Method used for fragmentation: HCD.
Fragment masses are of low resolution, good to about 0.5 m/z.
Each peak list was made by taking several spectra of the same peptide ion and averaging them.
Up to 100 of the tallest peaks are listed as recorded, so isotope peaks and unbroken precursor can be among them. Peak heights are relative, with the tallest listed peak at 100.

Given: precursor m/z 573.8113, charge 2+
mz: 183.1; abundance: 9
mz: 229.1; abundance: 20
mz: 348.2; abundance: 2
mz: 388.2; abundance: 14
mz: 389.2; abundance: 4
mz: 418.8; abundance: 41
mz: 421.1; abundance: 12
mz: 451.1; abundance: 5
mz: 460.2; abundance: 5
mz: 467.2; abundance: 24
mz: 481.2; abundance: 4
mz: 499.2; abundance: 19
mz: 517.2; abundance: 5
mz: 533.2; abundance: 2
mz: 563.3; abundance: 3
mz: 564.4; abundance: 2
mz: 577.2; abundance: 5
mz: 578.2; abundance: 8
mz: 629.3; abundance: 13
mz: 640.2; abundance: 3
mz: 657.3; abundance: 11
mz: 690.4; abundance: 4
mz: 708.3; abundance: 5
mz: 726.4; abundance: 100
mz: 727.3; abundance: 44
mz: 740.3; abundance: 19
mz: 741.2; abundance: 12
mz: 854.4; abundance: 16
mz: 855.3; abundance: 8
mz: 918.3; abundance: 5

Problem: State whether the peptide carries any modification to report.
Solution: The answer is no.

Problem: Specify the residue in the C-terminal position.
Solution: K (lysine).

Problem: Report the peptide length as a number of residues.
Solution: The peptide has 9 residues.

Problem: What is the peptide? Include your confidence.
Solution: YEQPLQQLK [0.98]

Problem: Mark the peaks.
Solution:
388.2,y3
629.3,y5
726.4,y6
854.4,y7
421.1,b3
499.2,y4-NH3
708.3,y6-H2O
389.2,y3 iso1
727.3,y6 iso1
855.3,y7 iso1